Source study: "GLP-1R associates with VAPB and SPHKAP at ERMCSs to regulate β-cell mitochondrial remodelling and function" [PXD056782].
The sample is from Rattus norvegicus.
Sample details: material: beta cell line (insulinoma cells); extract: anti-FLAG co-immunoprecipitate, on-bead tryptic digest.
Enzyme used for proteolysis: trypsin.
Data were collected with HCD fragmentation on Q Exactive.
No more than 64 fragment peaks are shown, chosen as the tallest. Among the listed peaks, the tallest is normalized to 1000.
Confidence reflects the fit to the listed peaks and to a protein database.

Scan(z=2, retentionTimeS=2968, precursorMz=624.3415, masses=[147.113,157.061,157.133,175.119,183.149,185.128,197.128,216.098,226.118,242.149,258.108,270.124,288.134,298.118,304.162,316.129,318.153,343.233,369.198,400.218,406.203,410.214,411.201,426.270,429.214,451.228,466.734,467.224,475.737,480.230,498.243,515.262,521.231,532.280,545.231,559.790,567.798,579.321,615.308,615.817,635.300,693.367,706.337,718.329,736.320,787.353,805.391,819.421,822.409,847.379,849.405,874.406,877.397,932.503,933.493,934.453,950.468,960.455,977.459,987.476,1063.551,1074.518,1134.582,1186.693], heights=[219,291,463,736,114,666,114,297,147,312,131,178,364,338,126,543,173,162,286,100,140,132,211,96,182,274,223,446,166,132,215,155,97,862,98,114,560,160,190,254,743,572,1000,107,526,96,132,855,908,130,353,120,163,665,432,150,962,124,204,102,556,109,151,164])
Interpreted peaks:
175.119 y1
304.162 y2
451.228 y3
579.321 y4
693.367 y5
822.409 y6
950.468 y7
475.737 y7^2+
1063.551 y8
532.280 y8^2+
1134.582 y9
567.798 y9^2+
185.128 b2
426.270 b4
466.734 y7-H2O^2+
467.224 y7-NH3^2+
157.133 a2
242.149 LQ internal
258.108 QE internal
Match: LALQENKFER
Match probability: 99%
Modified residues: none; Elemental formula: C55H90N16O17; Monoisotopic mass: 1246.6670 Da; Precursor mass error: +1.2 ppm; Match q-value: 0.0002; Taxon: Rattus norvegicus; Precursor neutral mass: 1246.668 Da; Stretches of unproven order: none